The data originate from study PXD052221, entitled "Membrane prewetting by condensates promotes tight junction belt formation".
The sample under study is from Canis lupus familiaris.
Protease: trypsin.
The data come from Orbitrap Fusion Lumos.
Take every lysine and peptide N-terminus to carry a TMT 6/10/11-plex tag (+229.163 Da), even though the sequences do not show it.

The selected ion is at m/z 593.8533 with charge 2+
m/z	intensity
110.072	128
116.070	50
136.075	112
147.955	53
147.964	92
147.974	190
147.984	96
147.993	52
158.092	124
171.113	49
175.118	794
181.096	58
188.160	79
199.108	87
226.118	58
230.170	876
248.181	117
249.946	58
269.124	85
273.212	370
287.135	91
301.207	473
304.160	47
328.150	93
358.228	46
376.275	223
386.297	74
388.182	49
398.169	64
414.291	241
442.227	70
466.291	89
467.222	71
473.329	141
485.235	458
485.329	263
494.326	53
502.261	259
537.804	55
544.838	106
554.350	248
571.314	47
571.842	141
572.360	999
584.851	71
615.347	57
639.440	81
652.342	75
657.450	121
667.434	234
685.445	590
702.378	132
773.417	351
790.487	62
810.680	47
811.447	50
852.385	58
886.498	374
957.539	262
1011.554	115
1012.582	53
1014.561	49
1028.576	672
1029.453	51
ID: AIASIPTER
Estimated confidence: almost certain, 99%
Elemental formula: C49[13C]4H92N13[15N]O16
Mass error: +0.0 ppm
Explained intensity: 67%
Cleavages seen: 7 of 8
Order taken from the database: P6-T7
Matched peaks: 158.09 [y_1-NH3] | 171.11 [internal-PT-CO] | 175.12 [y_1] | 181.10 [internal-PT-H2O] | 199.11 [internal-PT] | 230.17 [whole tag] | 273.21 [a_1] | 287.14 [y_2-NH3] | 301.21 [b_1] | 304.16 [y_2] | 328.15 [internal-PTE] | 386.30 [a_2] | 388.18 [y_3-NH3] | 414.29 [b_2] | 485.24 [y_4-NH3] | 485.33 [b_3] | 502.26 [y_4] | 554.35 [b_4-H2O] | 572.36 [b_4] | 584.85 [precursor-H2O++] | 615.35 [y_5] | 657.45 [a_5] | 667.43 [b_5-H2O] | 685.45 [b_5] | 702.38 [y_6] | 773.42 [y_7] | 886.50 [y_8] | 1012.58 [b_8]